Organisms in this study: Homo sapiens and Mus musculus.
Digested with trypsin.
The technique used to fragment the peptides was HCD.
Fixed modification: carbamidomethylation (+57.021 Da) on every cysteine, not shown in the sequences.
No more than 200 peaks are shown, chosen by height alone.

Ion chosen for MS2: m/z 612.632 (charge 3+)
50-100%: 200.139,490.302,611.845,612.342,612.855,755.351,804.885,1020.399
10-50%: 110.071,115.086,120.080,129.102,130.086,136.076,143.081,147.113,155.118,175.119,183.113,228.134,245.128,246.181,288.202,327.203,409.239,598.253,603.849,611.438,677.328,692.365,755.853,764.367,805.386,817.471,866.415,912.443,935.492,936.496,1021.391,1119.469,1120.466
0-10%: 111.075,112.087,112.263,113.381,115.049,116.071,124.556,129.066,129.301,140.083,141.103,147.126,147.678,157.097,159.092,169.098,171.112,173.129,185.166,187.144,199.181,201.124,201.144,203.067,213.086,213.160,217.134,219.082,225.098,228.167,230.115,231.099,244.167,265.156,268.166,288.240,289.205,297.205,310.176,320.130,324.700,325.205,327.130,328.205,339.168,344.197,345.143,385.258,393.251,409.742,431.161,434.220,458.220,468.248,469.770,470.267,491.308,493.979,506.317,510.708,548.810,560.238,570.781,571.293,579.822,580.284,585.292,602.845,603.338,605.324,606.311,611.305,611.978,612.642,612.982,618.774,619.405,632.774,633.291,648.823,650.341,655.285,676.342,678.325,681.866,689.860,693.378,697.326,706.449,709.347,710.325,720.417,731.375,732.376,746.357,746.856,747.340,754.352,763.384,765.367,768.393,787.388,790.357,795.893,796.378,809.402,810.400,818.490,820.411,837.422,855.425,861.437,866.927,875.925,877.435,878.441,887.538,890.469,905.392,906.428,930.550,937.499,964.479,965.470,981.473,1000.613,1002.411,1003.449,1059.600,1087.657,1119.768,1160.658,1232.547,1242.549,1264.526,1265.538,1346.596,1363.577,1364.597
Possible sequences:
#1 NLVPRDNN(deam)GYSDPFVK - leaning
#2 NLVPRDN(deam)NGYSDPFVK - doubtful
Same sequence; the site is what is uncertain.
Observed mass: 1834.874 Da
Annotated peaks, taking the likeliest candidate: y1 (147.113), y2 (246.181), y3 (393.251), y4 (490.302), y5 (605.324), y6 (692.365), y7 (855.425), y8 (912.443), y13++ (755.351), y14++ (804.885), b2 (228.134), b3 (327.203), b9 (981.473), b12 (1346.596), y1-H2O (129.102), y1-NH3 (130.086), y14-NH3++ (796.378), b3-NH3 (310.176), a2 (200.139), int. LV-CO (185.166), int. SD (203.067), int. DP (213.086), int. LV (213.160), int. PF-CO (217.134), int. PF (245.128), int. PFV (344.197), imm. R-NH3 (112.087), imm. F (120.080), imm. Y (136.076), a2 M+1 (201.144), b3 M+1 (328.205), y4 M+1 (491.308), y13++ M+1 (755.853), y14++ M+1 (805.386)